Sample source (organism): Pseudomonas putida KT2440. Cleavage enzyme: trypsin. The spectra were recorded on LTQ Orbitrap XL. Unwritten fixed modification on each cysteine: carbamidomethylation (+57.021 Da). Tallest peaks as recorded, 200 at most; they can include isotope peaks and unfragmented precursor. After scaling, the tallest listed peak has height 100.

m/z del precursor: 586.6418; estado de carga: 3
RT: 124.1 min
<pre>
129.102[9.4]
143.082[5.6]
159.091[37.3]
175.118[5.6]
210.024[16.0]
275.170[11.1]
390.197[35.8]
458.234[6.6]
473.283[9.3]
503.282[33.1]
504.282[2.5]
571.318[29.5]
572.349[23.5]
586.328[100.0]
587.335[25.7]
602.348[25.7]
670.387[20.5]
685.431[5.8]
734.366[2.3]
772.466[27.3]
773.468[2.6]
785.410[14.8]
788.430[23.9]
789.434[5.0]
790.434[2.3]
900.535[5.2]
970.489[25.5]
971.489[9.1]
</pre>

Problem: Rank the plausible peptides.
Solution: TRAELVDGQWVIN[Deamidated]GAK (confidence 0.99)

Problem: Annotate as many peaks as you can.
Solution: [(129.102, "y1-H2O"), (159.091, "Imm-W"), (275.170, "y3"), (390.197, "y4"), (458.234, "b4"), (503.282, "y5"), (504.282, "y5 M+1"), (571.318, "b5"), (602.348, "y6"), (670.387, "b6"), (785.410, "b7"), (788.430, "y7"), (789.434, "y7 M+1"), (790.434, "y7 M+2"), (970.489, "b9"), (971.489, "b9 M+1")]

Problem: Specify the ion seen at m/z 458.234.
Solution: You are looking at b4 at m/z 458.234, which corresponds to the first 4 residues (TRAE), charge 1+.

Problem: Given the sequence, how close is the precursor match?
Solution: -4.1 ppm, based on a calculated m/z of 586.6442.